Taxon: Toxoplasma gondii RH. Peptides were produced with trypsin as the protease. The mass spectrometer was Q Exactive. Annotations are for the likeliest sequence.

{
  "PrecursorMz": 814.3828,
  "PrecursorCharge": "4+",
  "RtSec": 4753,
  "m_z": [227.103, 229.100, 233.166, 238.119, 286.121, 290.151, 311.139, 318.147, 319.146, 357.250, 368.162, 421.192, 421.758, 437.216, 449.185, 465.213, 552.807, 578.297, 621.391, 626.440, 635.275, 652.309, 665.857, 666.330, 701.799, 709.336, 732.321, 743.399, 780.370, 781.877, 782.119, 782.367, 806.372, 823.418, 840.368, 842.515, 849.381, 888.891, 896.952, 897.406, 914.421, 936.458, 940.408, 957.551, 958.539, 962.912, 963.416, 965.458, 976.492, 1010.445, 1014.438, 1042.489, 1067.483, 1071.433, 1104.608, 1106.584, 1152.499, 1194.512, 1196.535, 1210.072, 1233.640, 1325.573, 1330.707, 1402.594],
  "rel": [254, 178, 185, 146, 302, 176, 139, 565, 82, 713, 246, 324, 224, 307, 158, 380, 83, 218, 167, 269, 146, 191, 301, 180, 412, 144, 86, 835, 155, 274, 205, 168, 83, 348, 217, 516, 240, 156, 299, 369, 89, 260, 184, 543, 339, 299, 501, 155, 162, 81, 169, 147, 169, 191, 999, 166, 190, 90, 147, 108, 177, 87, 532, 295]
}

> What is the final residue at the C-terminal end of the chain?
Lysine (K)

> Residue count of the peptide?
Peptide length = 27 residues.

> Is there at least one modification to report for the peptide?
Negative.

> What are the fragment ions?
357.250 -> y3 | 626.440 -> y5 | 842.515 -> y7 | 421.758 -> y7++ | 957.551 -> y8 | 1104.608 -> y9 | 552.807 -> y9++ | 1233.640 -> y10 | 1330.707 -> y11 | 665.857 -> y11++ | 823.418 -> y14++ | 896.952 -> y15++ | 965.458 -> y16++ | 849.381 -> y21+++ | 229.100 -> b2 | 286.121 -> b3 | 449.185 -> b4 | 709.336 -> b6 | 1067.483 -> b9 | 1196.535 -> b10 | 1325.573 -> b11 | 962.912 -> b16++ | 840.368 -> b14-NH3++ | 421.192 -> a4 | 227.103 -> PE internal | 311.139 -> YF internal | 318.147 -> PGY internal | 368.162 -> GYF internal | 465.213 -> PGYF internal | 578.297 -> PGYFI internal | 963.416 -> b16++ iso1

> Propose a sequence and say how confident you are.
MPGYFIKDDEEHFSNNPEFDTDRIPIK (very high)

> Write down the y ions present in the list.
y3, y5, y7, y8, y9, y10, y11, y14, y15, y16 and y21.

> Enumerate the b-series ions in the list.
b2, b3, b4, b6, b9, b10, b11 and b16.